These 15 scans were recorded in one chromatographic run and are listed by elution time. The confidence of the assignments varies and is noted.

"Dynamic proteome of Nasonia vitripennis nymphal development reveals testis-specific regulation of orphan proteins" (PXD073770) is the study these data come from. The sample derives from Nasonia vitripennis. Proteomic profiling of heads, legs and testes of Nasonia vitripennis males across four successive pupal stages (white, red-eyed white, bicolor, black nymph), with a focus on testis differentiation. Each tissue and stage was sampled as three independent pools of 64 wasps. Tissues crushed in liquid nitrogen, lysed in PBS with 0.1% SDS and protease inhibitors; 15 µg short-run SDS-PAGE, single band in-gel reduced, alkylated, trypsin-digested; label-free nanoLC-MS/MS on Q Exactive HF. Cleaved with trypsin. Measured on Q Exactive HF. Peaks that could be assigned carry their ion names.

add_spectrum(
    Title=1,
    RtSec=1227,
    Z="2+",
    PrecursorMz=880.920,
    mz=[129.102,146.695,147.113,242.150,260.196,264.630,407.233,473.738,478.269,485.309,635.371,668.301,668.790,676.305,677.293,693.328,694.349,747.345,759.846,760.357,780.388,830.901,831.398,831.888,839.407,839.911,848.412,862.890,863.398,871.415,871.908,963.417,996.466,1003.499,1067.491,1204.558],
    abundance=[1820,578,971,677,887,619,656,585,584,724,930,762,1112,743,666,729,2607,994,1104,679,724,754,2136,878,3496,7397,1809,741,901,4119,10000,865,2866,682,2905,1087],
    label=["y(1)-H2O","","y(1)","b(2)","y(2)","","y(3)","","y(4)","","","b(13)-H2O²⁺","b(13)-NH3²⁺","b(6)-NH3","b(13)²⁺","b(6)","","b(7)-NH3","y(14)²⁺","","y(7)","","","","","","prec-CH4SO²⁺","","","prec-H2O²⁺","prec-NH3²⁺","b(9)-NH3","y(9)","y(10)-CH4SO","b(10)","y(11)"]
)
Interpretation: QLANEHATDSTNAM(ox)IK picked at isotope +1, 99%
Formula: C71H118N22O28S
Neutral mass: 1759.825 Da (M+1 peak)
Residues the ladder does not order: Q1-L2, A3-E5, T8-D9, T11-N12

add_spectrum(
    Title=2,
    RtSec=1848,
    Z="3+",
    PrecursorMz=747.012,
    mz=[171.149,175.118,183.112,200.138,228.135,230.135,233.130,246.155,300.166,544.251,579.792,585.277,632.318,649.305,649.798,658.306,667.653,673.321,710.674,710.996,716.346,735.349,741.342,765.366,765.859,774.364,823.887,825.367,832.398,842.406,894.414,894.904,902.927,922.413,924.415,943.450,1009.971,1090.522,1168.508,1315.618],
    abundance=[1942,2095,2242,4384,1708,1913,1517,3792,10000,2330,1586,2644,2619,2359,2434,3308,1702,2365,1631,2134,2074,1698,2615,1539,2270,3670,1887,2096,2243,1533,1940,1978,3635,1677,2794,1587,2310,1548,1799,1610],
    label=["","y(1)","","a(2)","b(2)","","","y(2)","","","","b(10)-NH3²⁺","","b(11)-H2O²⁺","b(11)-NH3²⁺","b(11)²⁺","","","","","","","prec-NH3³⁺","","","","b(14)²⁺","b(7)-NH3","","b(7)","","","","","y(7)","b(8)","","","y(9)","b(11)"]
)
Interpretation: QVNQKDETKDEPYAW(diox)EAR, 25%
Neutral mass: 2238.014 Da

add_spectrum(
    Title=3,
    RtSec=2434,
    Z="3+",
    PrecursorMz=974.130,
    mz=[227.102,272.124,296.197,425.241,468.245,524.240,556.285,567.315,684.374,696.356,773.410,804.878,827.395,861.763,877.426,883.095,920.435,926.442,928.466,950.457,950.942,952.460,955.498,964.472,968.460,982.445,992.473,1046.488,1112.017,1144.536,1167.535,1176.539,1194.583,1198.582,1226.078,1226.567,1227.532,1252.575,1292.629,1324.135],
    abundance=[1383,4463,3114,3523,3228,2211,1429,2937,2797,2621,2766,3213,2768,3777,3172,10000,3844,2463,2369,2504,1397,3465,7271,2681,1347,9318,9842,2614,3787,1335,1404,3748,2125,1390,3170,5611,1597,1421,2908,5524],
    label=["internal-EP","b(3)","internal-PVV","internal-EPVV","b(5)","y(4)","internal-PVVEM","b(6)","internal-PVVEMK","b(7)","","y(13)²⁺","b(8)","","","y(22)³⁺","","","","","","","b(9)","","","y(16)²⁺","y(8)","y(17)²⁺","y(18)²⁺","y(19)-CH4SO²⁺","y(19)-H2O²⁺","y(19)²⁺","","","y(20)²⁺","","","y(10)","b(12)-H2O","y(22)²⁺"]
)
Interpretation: AAEPVVEMKPEEPKMEMPQKDEM(ox)TK picked at isotope +2, 90%
Formula: C123H204N30O43S4
Neutral mass: 2919.368 Da (M+2 peak)
Residues the ladder does not order: A1-E3, P4-V5, P10-E12, P13-M15, E16-M17, P18-D21, E22-K25

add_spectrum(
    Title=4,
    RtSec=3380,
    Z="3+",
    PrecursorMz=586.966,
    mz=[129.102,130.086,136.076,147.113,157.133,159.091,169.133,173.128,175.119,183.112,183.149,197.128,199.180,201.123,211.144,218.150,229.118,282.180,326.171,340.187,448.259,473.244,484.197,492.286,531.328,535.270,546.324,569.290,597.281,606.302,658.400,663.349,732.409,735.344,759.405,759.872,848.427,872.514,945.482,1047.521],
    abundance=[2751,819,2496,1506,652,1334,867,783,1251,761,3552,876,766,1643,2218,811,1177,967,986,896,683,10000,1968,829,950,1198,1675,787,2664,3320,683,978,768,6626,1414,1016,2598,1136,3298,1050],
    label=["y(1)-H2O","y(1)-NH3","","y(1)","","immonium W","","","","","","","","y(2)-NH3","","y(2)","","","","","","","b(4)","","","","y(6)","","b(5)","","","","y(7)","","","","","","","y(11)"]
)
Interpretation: HSVC(cam)IIGSGNWGSAIAK picked at isotope +2, 90%
Formula: C76H121N23O23S
Neutral mass: 1757.876 Da (M+2 peak)
Residues the ladder does not order: H1-C4, G7-N10, G12-I15

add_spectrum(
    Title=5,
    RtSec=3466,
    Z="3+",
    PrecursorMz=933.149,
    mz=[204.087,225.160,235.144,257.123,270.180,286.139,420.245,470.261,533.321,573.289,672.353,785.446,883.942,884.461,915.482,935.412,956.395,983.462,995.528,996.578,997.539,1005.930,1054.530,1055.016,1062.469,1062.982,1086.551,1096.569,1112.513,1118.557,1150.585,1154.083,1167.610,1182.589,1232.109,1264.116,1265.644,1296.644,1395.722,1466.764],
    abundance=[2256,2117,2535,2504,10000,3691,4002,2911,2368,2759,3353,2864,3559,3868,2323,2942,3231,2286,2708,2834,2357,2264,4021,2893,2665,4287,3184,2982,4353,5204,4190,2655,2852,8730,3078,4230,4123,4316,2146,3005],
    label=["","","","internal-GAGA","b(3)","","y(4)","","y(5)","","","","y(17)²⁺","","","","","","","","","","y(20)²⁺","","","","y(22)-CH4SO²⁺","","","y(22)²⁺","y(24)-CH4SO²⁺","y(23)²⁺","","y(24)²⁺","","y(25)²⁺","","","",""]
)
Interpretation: GIVYGAGANNLGQC(cam)GVGKTDAM(ox)IITATK picked at isotope +1, 90%
Formula: C118H198N34O40S2
Neutral mass: 2796.425 Da (M+1 peak)
Residues the ladder does not order: G1-V3, G7-A8, N9-L11, G12-I23, T25-K28

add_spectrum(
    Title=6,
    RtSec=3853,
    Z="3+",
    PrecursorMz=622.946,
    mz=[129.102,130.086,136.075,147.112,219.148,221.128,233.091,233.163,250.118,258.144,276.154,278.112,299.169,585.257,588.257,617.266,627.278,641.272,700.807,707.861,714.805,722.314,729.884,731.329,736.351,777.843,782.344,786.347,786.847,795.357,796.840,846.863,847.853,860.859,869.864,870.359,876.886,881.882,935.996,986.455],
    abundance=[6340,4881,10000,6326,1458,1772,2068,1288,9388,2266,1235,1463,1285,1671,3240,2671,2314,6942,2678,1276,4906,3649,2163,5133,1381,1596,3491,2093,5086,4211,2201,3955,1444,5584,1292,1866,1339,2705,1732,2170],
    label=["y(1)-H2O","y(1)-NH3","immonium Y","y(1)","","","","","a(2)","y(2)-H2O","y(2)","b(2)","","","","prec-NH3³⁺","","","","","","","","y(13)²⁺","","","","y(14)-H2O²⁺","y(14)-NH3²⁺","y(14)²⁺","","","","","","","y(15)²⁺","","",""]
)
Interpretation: NYQSVGPITGPEFYEK and a calcium ion in place of two protons (+37.947 Da), position not fixed by the fragments, 40%
Neutral mass: 1865.816 Da

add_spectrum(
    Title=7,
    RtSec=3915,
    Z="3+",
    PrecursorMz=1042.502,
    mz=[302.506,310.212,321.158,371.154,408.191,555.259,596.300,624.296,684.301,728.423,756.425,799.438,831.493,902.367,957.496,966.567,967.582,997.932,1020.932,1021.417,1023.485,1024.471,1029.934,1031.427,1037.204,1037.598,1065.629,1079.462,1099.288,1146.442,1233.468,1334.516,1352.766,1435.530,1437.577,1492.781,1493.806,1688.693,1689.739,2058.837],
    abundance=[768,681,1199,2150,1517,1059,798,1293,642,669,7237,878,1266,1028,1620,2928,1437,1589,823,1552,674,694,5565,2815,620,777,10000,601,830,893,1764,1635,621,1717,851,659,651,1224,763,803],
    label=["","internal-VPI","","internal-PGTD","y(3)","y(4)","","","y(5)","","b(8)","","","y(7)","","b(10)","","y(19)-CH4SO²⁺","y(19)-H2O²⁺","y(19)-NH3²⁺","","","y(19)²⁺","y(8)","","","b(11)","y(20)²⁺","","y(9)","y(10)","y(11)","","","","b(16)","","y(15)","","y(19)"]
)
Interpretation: KAAIESGVPIVPGTDGPVTTSDEAM(ox)EFC(cam)TK picked at isotope +2, 90%
Formula: C133H215N33O49S2
Neutral mass: 3124.484 Da (M+2 peak)
Residues the ladder does not order: K1-V8, P9-I10, P12-D15, P17-T19, A24-M25, C28-K30

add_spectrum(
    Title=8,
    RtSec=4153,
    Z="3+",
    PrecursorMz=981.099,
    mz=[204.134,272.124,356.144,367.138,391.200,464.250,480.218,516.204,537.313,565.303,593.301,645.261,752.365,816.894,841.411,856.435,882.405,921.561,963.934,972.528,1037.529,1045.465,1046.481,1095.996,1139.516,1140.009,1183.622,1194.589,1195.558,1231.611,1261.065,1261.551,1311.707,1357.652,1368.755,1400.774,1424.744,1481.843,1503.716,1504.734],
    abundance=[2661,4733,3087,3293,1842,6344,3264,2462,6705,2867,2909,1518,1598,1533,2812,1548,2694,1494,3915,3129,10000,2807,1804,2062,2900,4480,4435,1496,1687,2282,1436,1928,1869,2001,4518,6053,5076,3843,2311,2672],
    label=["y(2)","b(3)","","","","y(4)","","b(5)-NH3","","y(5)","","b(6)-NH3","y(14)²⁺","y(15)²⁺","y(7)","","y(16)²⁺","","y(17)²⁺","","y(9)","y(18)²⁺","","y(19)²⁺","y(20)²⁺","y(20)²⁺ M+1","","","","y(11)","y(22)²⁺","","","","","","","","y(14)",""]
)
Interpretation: VGDFNESTYYMEGNTGHPVFETPYGK picked at isotope +2, 70%; VGDFN(deam)ESTYYMEGNTGHPVFETPYGK picked at isotope +1, 30%
Neutral mass: 2940.275 Da (M+2 peak)

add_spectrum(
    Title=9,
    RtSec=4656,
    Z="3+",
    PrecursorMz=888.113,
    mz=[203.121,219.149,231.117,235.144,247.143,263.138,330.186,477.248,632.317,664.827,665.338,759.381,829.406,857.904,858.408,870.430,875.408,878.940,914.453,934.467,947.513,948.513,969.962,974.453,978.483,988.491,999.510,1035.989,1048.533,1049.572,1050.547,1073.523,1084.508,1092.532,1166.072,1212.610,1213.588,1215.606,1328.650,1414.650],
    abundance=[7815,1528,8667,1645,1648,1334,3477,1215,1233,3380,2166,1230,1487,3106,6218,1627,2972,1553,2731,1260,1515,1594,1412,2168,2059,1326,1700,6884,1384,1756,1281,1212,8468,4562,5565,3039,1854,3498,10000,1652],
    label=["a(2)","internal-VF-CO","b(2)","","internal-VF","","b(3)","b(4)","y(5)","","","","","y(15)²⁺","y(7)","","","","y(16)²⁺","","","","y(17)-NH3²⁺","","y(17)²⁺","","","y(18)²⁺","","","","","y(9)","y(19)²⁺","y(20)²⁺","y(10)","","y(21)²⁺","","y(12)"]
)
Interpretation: MVVFLDQLSNVSDKPEPEC(cam)ISPR picked at isotope +2, 99%
Formula: C115H186N30O38S2
Neutral mass: 2661.317 Da (M+2 peak)
Residues the ladder does not order: M1-V2, S9-V11, S12-D13, P15-E16, P17-E18, C19-R23

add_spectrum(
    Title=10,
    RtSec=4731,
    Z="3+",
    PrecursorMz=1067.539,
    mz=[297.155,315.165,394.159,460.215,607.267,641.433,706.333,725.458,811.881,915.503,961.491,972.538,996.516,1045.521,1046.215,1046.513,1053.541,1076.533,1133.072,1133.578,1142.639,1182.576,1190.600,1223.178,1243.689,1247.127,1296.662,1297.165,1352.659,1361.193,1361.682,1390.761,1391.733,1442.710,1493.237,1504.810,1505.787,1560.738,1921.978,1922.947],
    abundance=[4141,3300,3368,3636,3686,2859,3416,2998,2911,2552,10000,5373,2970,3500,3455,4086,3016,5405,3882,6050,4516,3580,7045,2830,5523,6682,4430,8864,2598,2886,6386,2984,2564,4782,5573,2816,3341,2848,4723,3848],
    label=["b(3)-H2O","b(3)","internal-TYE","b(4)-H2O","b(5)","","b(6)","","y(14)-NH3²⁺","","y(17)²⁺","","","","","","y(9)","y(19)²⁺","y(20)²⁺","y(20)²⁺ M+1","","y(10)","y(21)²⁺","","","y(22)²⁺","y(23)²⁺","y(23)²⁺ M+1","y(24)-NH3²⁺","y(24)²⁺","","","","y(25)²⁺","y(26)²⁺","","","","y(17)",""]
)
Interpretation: NVTYEVIDITEPGKEAEKEYMQLNSVAK picked at isotope +2, 90%
Formula: C140H224N34O49S
Neutral mass: 3199.595 Da (M+2 peak)
Residues the ladder does not order: N1-V2, T10-E11, P12-K18, Y20-K28

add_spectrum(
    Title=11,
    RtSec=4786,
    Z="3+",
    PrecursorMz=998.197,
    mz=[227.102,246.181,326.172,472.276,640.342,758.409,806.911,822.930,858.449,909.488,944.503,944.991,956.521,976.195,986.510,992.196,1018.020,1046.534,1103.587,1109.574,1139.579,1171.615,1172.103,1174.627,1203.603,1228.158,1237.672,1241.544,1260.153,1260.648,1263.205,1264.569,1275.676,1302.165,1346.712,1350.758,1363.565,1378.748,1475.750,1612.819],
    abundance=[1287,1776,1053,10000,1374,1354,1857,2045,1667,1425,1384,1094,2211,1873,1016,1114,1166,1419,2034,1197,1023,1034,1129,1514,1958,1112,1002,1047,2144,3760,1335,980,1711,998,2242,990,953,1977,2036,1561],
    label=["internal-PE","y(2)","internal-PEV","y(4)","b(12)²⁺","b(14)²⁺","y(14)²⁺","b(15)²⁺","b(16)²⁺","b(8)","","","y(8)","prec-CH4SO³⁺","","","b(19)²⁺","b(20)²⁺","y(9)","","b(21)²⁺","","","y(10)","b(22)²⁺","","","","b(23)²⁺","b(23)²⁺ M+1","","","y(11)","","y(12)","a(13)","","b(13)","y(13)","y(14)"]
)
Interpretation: KLM(ox)HQAALLGEAVHEATAFGWQIPEVK picked at isotope +2, 98%
Formula: C136H212N36O38S
Neutral mass: 2991.569 Da (M+2 peak)
Residues the ladder does not order: K1-L8, L9-A12, P24-E25, V26-K27

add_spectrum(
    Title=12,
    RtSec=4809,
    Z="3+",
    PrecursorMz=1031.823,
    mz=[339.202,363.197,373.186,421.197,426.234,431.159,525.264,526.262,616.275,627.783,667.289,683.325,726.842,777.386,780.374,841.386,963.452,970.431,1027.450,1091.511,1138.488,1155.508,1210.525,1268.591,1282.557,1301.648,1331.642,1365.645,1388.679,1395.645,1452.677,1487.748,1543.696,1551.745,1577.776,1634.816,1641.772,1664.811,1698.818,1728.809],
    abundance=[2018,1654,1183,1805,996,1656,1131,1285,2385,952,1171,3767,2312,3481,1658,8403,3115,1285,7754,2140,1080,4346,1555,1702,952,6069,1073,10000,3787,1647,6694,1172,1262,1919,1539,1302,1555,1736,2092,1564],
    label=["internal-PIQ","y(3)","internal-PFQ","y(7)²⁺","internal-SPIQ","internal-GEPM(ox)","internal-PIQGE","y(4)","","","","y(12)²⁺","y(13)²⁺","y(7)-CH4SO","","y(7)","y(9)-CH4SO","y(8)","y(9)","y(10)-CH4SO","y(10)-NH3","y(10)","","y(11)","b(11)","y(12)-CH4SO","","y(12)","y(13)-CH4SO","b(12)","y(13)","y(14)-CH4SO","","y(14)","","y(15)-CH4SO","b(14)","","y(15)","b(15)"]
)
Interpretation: GKPEGMPFQM(diox)FIFVSPIQGEPM(ox)AYTSR, 20%; GKPEGM(diox)PFQMFIFVSPIQGEPM(ox)AYTSR, 15%
Neutral mass: 3092.447 Da

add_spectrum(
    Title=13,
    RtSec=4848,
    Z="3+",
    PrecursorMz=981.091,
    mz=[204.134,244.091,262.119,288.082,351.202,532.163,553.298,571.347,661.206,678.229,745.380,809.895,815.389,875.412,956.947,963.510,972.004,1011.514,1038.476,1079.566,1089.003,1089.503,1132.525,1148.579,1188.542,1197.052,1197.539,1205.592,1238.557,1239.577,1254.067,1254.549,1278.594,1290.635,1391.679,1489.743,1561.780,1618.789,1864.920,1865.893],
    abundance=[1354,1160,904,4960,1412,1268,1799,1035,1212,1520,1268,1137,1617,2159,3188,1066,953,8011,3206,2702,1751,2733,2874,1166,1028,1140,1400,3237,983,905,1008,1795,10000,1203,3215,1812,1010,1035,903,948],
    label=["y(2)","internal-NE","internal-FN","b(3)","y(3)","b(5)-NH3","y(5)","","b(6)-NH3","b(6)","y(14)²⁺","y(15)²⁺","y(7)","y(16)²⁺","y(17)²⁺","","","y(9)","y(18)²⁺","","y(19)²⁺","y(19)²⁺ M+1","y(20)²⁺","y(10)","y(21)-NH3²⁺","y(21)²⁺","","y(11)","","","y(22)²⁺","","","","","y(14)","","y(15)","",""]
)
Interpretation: N(deam)GDFNESTYYMEGNLGHPVFDTTFGK, 95%
Formula: C131H181N31O45S
Neutral mass: 2940.251 Da
Residues the ladder does not order: N1-D3, G13-L15, P18-V19, F20-D21, G25-K26

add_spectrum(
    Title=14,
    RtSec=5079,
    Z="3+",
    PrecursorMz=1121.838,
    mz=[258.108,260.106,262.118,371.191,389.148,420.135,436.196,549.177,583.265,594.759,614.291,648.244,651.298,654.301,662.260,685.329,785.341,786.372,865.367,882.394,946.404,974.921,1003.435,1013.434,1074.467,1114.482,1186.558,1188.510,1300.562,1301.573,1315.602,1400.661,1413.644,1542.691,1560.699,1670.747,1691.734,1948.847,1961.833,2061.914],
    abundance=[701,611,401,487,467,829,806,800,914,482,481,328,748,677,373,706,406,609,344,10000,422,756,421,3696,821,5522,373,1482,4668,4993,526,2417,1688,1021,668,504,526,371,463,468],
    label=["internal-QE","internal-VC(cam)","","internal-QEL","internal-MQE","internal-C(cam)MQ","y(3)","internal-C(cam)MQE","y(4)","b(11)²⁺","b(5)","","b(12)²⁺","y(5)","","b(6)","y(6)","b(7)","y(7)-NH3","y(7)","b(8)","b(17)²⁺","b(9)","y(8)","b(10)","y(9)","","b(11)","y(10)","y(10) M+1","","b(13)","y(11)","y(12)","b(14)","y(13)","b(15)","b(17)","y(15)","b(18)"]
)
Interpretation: YIEHAATC(cam)GANIVC(cam)MQELWTMPMAFC(cam)TR picked at isotope +2, 99%
Formula: C144H221N39O42S6
Neutral mass: 3362.492 Da (M+2 peak)
Residues the ladder does not order: Y1-A5, C26-R28

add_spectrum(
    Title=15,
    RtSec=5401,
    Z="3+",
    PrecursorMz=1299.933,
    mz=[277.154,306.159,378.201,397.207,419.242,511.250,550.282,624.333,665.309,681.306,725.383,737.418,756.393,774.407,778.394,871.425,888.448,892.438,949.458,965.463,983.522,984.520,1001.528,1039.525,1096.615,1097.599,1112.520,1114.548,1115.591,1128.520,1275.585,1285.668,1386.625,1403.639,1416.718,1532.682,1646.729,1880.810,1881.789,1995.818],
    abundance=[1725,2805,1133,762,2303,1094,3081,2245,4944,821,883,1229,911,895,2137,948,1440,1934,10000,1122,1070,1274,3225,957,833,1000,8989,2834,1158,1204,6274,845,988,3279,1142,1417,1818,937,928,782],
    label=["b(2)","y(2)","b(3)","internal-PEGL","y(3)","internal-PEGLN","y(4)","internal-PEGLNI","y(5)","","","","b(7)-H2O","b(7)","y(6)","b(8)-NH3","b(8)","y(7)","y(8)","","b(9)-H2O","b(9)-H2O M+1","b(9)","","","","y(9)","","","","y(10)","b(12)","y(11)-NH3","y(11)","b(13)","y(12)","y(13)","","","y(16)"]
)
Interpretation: IYTPEGLNILGNMIEGNADSM(ox)NEQYYGNIDMLMR picked at isotope +2, 95%
Formula: C166H259N43O57S4
Neutral mass: 3896.777 Da (M+2 peak)
Residues the ladder does not order: I1-Y2, P4-L7, L10-N12, I14-A18, D19-M21, M33-R34